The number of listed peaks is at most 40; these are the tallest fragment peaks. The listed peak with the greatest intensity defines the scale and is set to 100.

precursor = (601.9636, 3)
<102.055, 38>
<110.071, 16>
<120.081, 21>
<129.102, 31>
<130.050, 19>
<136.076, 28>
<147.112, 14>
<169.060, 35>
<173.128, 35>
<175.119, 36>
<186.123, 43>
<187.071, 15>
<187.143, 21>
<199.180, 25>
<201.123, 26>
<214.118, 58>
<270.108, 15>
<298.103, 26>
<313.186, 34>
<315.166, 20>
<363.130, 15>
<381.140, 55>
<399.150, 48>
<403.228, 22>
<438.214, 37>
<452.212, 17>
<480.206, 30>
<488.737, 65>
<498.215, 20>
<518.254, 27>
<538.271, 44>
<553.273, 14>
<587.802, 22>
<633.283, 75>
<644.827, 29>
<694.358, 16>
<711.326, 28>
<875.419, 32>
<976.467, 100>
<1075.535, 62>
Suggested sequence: EGETVNVVTK[+114.0429]DDVER - confident, 99%
Modifications: a diglycine remnant of ubiquitin on K10
Monoisotopic mass: 1802.8646 Da
Matched intensity: 76%
Backbone bonds with an ion: 11 of 14
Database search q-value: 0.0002
Order not fixed by the main ion series: E1-G2, E3-T4, V13-E14
Fragment ions: y(1)+ +R (175.119) | y(3)+ +VE (403.228) | y(4)+ +D (518.254) | y(5)+ +D (633.283) | y(6)+ +K[+114.0429] (875.419) | y(6)++ (438.214) | y(7)+ +T (976.467) | y(7)++ (488.737) | y(8)+ +V (1075.535) | y(8)++ (538.271) | y(9)++ +V (587.802) | y(10)++ +N (644.827) | y(11)++ +V (694.358) | b(2)+ +EG (187.071) | b(2)-H2O+ (169.060) | b(3)-H2O+ (298.103) | b(4)-H2O+ (399.150) | b(5)-H2O+ (498.215) | b(7)-H2O+ (711.326) | a(1)+ (102.055) | internal TV-CO (173.128) | internal VN-CO (186.123) | internal TV (201.123) | internal VN (214.118) | internal VNV (313.186) | internal TVN (315.166)

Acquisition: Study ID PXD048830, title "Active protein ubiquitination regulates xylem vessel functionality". Organism of origin: Arabidopsis thaliana. Arabidopsis seedlings carrying inducible VND7-VP16-GR, vector control, and seiv6 or seiv9 suppressor mutants were treated with dexamethasone or DMSO for 6 h. Ubiquitinated peptides were enriched and profiled to see how VND7 induction changes ubiquitination and how seiv mutations disturb it. Sample conditions: material: seedling; treatment: dexamethasone (DEX); dose: 10 uM; time: 6 h; medium: Murashige and Skoog medium; extract: ubiquitin remnant (K-ε-GG) peptide immunoprecipitation. Proteolytic enzyme: trypsin. Spectra were acquired by HCD fragmentation; the instrument was Q Exactive Plus.